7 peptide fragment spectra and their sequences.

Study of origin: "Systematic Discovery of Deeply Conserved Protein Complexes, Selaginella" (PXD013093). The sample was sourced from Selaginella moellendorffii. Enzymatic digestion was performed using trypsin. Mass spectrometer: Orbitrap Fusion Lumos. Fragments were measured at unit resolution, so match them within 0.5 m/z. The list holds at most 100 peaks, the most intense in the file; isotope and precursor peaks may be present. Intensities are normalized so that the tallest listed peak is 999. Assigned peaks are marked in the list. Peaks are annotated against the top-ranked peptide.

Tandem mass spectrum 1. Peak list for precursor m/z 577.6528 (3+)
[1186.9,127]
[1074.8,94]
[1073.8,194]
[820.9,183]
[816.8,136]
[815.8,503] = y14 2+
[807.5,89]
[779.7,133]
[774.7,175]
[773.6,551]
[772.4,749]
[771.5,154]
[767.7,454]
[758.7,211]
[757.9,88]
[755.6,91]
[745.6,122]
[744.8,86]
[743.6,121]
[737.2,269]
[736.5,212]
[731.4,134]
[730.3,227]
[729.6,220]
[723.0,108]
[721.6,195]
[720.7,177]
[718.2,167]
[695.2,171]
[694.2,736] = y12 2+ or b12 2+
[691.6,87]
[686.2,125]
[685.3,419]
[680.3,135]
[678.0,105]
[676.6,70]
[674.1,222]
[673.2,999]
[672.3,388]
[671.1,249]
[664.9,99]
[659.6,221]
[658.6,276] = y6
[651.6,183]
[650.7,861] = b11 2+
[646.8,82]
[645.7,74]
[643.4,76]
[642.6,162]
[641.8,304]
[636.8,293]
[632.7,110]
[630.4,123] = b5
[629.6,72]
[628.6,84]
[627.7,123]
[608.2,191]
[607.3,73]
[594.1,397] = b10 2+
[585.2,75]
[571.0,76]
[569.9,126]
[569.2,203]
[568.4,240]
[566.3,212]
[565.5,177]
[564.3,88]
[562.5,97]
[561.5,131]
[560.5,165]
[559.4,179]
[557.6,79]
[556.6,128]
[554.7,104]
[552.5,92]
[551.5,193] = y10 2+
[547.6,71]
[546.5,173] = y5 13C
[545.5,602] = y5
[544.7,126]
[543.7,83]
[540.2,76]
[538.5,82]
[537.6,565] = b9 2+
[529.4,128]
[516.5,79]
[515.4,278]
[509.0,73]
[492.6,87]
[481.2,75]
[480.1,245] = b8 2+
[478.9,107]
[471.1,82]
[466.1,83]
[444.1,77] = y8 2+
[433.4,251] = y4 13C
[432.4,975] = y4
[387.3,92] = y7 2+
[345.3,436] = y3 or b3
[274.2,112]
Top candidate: TDKWVTNLDLLSGLR - confident, 99%
Calculated monoisotopic mass: 1729.9363 Da
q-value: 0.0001

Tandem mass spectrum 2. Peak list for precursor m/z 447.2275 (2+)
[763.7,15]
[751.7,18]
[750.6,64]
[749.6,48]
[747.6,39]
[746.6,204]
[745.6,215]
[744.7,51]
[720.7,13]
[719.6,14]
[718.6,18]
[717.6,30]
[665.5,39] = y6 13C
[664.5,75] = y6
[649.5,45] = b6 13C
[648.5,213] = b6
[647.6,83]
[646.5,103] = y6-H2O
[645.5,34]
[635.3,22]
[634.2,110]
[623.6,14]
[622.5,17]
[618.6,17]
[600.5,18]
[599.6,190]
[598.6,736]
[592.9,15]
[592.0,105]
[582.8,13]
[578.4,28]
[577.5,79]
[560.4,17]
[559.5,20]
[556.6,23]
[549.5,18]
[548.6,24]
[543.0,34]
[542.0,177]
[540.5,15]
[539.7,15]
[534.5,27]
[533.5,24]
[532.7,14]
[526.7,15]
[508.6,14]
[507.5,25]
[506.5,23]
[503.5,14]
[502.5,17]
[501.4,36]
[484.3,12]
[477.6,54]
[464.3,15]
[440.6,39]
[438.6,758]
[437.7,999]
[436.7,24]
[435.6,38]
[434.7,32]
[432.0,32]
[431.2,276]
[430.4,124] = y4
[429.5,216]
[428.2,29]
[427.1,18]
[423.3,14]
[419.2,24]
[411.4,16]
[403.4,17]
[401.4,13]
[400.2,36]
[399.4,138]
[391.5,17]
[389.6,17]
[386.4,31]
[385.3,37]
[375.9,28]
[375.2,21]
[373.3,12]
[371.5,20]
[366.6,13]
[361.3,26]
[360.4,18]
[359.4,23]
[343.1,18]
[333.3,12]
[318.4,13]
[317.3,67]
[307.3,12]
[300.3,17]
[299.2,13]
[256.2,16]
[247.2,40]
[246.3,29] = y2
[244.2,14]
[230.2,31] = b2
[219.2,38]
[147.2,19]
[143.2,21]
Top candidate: DNSFIAAR - confident, 98%
Calculated monoisotopic mass: 892.4403 Da
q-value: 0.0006

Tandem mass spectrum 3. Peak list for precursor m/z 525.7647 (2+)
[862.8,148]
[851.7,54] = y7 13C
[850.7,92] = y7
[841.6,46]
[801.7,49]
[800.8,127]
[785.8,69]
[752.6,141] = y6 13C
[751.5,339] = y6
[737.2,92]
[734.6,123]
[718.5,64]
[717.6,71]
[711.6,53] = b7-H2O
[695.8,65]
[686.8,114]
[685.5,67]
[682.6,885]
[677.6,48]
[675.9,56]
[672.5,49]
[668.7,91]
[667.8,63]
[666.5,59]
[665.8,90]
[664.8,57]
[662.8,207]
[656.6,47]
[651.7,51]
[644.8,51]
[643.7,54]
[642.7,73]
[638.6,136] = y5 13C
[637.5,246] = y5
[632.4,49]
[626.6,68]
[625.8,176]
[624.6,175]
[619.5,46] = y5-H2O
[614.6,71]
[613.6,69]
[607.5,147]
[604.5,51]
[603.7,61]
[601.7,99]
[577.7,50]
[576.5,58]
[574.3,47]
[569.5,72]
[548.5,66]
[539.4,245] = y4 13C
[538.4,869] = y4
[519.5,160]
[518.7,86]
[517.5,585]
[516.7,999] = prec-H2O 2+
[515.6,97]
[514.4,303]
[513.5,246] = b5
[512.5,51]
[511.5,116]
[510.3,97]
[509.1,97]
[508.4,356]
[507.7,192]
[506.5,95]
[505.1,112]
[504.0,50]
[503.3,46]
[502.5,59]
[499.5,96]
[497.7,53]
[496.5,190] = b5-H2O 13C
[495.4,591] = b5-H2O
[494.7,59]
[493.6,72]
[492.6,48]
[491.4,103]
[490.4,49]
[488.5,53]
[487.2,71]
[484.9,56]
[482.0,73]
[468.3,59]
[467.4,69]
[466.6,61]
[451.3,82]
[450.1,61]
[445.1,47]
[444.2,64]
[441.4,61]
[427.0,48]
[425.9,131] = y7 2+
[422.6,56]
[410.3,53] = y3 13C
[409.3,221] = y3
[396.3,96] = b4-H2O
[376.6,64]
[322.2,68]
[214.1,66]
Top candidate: EAVNVESFR - confident, 99%
Calculated monoisotopic mass: 1049.5142 Da
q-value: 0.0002

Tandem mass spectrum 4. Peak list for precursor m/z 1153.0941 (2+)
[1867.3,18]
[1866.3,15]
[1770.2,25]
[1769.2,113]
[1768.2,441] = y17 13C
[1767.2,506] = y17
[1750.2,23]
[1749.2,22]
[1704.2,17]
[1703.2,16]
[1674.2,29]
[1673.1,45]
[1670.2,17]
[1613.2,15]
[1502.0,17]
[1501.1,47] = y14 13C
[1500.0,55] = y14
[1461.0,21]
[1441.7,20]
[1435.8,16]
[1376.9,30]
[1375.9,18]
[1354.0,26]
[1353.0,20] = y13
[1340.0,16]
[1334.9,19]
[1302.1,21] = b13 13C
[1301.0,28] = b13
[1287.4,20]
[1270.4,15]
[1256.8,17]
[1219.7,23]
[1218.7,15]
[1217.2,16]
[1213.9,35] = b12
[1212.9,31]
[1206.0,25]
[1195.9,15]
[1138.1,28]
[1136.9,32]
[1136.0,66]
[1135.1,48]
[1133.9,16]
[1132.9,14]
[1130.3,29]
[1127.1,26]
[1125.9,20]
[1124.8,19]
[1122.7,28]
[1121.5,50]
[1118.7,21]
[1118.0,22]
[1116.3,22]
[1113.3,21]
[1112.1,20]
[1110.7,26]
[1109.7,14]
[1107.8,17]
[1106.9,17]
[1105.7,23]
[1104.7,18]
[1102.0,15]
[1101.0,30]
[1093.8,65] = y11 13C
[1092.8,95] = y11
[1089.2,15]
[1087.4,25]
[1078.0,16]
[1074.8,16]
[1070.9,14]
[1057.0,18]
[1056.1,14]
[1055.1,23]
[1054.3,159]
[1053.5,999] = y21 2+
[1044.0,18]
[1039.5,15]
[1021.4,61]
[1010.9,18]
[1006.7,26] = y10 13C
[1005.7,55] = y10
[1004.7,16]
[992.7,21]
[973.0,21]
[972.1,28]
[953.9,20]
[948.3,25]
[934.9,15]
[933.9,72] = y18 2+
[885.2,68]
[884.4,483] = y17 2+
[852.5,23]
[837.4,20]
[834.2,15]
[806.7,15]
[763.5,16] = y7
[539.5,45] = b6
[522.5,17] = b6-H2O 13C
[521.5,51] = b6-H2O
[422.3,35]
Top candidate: TVPAAVPGIM[+15.9949]FLSGGQSEVEATK - confident, 99%
Calculated monoisotopic mass: 2304.1671 Da
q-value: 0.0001

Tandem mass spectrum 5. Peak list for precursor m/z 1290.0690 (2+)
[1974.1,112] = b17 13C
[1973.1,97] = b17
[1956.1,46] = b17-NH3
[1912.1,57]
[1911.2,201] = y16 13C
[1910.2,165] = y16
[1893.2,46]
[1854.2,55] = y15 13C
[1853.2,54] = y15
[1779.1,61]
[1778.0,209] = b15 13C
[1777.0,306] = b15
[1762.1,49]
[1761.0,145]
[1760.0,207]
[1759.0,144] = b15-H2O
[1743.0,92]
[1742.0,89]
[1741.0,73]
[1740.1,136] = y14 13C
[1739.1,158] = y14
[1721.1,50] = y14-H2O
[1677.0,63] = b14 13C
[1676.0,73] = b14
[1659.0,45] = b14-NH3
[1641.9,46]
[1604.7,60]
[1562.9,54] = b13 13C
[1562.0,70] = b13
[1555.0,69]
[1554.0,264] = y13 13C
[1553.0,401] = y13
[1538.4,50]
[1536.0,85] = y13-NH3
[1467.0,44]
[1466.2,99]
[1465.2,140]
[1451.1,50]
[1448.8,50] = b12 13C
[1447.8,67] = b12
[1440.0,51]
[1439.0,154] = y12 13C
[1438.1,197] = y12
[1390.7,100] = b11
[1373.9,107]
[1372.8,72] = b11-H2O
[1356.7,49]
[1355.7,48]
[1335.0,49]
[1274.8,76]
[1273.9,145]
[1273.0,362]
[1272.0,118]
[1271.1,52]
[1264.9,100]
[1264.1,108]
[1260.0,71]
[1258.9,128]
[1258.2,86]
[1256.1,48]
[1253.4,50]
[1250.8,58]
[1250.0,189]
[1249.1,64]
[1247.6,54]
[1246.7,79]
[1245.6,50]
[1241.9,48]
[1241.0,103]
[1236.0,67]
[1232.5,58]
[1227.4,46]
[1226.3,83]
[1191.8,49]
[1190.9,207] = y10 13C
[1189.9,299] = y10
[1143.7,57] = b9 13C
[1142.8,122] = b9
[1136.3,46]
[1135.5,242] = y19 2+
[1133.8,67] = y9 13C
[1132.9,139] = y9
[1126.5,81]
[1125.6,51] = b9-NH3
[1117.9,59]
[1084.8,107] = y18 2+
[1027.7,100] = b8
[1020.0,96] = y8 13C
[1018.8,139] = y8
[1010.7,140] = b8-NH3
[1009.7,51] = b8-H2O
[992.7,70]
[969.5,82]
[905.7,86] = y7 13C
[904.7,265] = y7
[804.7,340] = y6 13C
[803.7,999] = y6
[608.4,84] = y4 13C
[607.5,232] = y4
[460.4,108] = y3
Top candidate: FYTEEGNWDM[+15.9949]TGNNTPVFWVR - confident, 99%
Calculated monoisotopic mass: 2578.1223 Da
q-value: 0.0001

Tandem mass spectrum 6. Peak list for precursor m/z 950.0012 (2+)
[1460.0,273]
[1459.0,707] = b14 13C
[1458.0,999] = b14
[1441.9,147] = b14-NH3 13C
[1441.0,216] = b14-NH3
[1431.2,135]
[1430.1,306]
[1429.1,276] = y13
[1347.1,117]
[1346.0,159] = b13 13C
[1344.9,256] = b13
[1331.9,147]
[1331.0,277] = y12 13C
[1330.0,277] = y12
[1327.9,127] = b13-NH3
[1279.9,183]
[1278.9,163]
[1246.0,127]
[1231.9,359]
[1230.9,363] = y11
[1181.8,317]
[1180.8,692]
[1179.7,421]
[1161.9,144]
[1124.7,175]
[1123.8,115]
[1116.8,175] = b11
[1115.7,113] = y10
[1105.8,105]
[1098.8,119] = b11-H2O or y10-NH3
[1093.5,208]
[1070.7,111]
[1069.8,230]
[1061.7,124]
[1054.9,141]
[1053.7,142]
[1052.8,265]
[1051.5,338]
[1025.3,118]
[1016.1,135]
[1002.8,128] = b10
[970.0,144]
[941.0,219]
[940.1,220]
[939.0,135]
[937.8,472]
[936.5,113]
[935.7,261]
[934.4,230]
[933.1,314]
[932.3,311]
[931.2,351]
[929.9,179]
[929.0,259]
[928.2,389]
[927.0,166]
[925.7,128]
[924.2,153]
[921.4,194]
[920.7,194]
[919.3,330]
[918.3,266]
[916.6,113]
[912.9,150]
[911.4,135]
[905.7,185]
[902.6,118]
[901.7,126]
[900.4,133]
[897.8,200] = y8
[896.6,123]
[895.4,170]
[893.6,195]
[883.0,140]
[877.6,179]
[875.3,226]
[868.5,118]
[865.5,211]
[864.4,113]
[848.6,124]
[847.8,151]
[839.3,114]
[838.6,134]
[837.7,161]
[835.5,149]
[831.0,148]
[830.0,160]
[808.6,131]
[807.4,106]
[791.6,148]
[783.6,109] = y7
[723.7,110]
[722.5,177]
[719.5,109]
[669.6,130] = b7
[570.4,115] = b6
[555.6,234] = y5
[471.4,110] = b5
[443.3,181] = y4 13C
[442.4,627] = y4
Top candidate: DANAVVVDM[+15.9949]ANEVLPVVK - confident, 99%
Calculated monoisotopic mass: 1897.9819 Da
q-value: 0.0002

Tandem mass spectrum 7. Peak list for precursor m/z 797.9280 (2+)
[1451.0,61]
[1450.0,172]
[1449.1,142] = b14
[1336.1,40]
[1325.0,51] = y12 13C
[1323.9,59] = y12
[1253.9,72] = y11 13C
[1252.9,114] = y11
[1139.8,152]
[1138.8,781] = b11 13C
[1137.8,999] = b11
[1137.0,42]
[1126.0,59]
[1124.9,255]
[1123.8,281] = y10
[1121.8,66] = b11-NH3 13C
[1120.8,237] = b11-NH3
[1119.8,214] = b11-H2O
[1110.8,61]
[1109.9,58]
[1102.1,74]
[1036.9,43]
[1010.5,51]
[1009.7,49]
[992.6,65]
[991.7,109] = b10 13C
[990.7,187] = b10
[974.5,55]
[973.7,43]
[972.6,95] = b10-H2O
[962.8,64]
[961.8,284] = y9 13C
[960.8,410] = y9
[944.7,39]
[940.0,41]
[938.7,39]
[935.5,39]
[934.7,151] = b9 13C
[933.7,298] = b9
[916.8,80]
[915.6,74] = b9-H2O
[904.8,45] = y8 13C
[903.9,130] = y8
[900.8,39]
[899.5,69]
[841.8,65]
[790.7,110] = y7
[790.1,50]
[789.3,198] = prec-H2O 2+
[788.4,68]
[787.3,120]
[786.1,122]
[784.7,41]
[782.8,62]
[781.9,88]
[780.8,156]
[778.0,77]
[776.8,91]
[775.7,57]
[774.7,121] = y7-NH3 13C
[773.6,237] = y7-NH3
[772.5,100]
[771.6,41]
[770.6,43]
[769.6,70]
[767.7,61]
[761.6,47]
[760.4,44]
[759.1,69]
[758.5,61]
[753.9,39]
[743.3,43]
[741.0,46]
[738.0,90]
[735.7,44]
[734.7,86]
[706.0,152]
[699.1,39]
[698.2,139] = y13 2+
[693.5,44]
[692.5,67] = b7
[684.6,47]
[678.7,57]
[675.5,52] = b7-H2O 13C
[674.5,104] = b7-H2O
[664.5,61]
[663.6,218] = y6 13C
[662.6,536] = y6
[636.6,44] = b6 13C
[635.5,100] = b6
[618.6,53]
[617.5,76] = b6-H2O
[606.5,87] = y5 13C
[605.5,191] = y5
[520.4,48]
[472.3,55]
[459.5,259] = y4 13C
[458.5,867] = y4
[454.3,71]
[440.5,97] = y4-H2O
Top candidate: SLAAEYGLQGFPTIK - confident, 99%
Calculated monoisotopic mass: 1593.8403 Da
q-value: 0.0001